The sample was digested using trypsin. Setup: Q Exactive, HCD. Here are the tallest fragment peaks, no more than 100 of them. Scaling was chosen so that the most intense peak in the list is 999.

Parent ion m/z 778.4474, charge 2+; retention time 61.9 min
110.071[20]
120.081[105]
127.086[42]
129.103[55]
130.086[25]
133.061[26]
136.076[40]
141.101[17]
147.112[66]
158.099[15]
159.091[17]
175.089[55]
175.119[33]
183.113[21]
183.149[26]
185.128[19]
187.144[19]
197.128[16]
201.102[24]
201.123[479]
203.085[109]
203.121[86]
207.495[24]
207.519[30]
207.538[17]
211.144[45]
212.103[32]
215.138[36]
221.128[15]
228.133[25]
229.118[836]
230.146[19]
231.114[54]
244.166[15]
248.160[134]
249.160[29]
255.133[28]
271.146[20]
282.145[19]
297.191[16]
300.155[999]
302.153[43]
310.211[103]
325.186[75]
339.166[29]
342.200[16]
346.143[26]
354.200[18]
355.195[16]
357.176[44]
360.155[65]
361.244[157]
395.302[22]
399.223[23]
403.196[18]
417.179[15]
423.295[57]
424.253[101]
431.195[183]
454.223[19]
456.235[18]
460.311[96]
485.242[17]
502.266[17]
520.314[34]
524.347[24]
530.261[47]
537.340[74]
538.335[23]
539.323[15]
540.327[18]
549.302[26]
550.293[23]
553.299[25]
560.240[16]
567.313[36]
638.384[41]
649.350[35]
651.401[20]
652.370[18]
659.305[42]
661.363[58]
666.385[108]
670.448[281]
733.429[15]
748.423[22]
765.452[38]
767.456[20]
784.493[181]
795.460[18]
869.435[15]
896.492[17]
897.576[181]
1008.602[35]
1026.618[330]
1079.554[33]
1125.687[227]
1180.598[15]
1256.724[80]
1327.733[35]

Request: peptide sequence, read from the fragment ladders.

Precursor record: m/z 778.4474 | charge 2+ | neutral mass 1554.880 Da.

y series, read from the C-terminus, starting from water plus a proton (19.018):
y1 147.112: +128.094 = K
y2 248.160: +101.048 = T
y3 361.244: +113.084 = L/I
y4 460.311: +99.067 = V
y6 670.448: +210.137 = possibly L/I + P (order not shown)
y7 784.493: +114.045 = N
y8 897.576: +113.083 = L/I
y9 1026.618: +129.042 = E
y10 1125.687: +99.069 = V
y11 1256.724: +131.037 = M
Beyond the last y ion, up to the whole peptide (MH+): 299.16 = possibly L/I + W (order not shown)

Beginning at a proton (1.007), read the b ions from the N-terminus:
b2 229.118: +228.111 = possibly D + L/I, or E + V, or M + P (order not shown)
b3 300.155: +71.037 = A
b4 431.195: +131.040 = M
b5 530.261: +99.066 = V
b6 659.305: +129.044 = E

What the steps support is (228.111 Da)AMVELN(210.137 Da)VLTK; they leave the rest open. L stands for leucine or isoleucine, which have the same mass.

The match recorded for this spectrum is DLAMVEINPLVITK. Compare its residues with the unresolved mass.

DL accounts for the 228.111 gap (calc. 228.111).
PL accounts for the 210.137 gap (calc. 210.137).
Peptide mass: 1554.869 Da (calculated).

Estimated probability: 0.90
Fragment assignments: 129.103 -> y1-H2O | 130.086 -> y1-NH3 | 147.112 -> y1 | 175.089 -> internal-AM-CO | 183.149 -> internal-PL-CO | 185.128 -> internal-LA | 187.144 -> internal-IT-CO | 197.128 -> internal-IT-H2O | 201.123 -> a2 | 203.085 -> internal-AM | 203.121 -> internal-MV-CO | 211.144 -> internal-PL | 212.103 -> internal-NP | 215.138 -> internal-IT | 228.133 -> internal-IN | 229.118 -> b2 | 230.146 -> y2-H2O | 231.114 -> internal-MV | 248.160 -> y2 | 282.145 -> b3-H2O | 300.155 -> b3 | 302.153 -> internal-AMV | 310.211 -> internal-PLV | 325.186 -> internal-INP | 339.166 -> internal-EIN-H2O | 342.200 -> internal-VEI | 357.176 -> internal-EIN | 360.155 -> internal-MVE | 361.244 -> y3 | 423.295 -> internal-PLVI | 424.253 -> internal-NPLV | 431.195 -> b4 | 460.311 -> y4 | 502.266 -> a5 | 530.261 -> b5 | 659.305 -> b6 | 670.448 -> y6 | 784.493 -> y7 | 897.576 -> y8 | 1008.602 -> y9-H2O | 1026.618 -> y9 | 1125.687 -> y10 | 1256.724 -> y11